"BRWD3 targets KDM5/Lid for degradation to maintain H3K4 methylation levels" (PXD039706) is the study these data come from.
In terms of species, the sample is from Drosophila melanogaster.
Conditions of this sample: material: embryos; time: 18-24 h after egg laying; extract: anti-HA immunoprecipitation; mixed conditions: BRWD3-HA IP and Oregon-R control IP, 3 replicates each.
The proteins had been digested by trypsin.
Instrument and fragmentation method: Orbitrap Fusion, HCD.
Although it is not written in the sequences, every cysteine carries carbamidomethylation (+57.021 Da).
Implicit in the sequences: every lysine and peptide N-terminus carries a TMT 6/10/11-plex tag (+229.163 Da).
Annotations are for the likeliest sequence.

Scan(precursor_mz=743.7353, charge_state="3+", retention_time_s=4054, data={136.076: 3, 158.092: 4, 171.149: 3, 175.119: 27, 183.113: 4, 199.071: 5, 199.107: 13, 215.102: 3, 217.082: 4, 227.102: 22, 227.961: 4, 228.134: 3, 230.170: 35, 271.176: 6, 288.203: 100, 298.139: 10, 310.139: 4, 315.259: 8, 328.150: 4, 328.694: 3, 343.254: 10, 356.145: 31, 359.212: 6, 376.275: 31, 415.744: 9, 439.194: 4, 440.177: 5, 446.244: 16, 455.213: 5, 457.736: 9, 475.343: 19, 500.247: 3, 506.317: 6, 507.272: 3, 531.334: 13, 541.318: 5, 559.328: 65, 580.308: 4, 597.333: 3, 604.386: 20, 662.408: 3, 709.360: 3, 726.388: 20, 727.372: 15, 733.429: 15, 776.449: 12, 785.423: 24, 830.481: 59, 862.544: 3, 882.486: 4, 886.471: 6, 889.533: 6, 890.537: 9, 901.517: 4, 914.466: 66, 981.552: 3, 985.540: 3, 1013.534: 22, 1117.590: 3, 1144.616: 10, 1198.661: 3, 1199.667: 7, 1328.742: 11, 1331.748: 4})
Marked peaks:
y1 +K: 376.275
y2 +V: 475.343
y3 +E: 604.386
y4 +E: 733.429
y5 +P: 830.481
y5 2+: 415.744
y6 +A: 901.517
y8 +DT: 1117.590
b1 +E: 359.212
b2 +S: 446.244
b3 +I: 559.328
b5 +PE: 785.423
b6 +E: 914.466
b7 +V: 1013.534
y7-NH3: 985.540
b3-H2O: 541.318
a3: 531.334
a6: 886.471
int(DT-H2O): 199.071
int(PE-CO): 199.107
int(VD): 215.102
int(DT): 217.082
int(PE): 227.102
int(APE): 298.139
int(PEE): 356.145
int(PEEV): 455.213
tag ion: 230.170
Ranked matches:
- ESIPEEVVDTAPEEVK (firm, 99%)
Modifications: only the fixed ones
Theoretical neutral mass: 2228.1830 Da
Precursor mass error: +0.5 ppm
Backbone bonds with an ion: 13 of 15
Organism: Drosophila melanogaster
Residues the ladder does not order: P4-E5, D9-T10